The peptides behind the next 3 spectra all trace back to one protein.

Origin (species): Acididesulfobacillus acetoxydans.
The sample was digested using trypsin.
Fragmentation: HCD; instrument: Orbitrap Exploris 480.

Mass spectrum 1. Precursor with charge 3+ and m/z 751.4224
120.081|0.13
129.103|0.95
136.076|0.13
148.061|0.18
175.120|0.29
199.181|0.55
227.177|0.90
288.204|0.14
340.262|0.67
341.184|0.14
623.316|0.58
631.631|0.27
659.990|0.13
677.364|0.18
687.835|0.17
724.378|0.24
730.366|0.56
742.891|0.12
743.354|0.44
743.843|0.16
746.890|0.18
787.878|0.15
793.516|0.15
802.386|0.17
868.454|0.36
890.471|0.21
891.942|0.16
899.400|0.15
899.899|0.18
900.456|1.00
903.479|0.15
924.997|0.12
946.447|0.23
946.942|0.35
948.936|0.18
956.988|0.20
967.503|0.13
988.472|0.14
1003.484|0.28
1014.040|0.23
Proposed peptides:
* ILLLPKDPNDDKNVIM[+15.9949]EIR (99%)
Assigned peaks: {"900.46": "y15^2", "227.18": "b2", "340.26": "b3", "730.37": "y12^2", "199.18": "a2", "868.45": "y15-CH4SO^2", "175.12": "y1", "890.47": "y7", "956.99": "y16^2", "677.36": "y5", "891.94": "y15-NH3^2", "787.88": "y13^2", "793.52": "b7", "288.20": "y2", "341.18": "internal PKD", "925.00": "y16-CH4SO^2"}

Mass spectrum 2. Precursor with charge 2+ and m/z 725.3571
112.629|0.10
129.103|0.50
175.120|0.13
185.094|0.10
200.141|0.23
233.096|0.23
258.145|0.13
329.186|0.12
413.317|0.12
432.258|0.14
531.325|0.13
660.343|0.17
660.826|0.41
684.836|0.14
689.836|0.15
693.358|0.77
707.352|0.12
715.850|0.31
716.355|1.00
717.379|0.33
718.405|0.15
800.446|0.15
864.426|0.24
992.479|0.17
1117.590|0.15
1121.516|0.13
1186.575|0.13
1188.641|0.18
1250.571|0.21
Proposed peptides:
* AKEEQM[+15.9949]GEVASVR (99%)
Assigned peaks: {"716.36": "precursor-H2O^2", "693.36": "precursor-CH4SO^2", "717.38": "y7", "864.43": "y8", "200.14": "b2", "1250.57": "y11", "992.48": "y9", "689.84": "y12^2", "432.26": "y4", "258.15": "internal KE", "1121.52": "y10", "531.33": "y5", "1186.58": "y11-CH4SO", "175.12": "y1", "329.19": "b3"}

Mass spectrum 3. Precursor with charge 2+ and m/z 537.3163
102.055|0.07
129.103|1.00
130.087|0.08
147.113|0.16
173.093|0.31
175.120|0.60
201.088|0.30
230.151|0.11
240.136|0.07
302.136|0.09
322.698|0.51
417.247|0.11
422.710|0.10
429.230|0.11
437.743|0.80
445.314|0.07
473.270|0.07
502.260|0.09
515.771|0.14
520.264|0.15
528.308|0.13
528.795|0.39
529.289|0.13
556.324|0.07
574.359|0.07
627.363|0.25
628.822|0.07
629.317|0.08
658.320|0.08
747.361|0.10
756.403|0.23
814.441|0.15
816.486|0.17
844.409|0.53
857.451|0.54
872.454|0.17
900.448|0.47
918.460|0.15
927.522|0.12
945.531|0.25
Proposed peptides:
* KEELEGKIK (99%)
Assigned peaks: {"129.10": "y1-H2O", "945.53": "y8", "816.49": "y7", "147.11": "y1", "814.44": "b7", "528.31": "precursor-H2O^2", "927.52": "b8", "230.15": "a2", "130.09": "y1-NH3", "629.32": "b5", "473.27": "y8^2", "240.14": "b2-H2O", "102.06": "imm. E", "445.31": "y4", "574.36": "y5"}

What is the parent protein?
Peptide chain release factor 1 (prfA, A0A8S0XAE8).

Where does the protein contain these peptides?
KEELEGKIK (88-96), ILLLPKDPNDDKNVIMEIR (97-115), AKEEQMGEVASVR (280-292).

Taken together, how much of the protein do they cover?
The protein has 356 residues and they cover 41 of them (12%).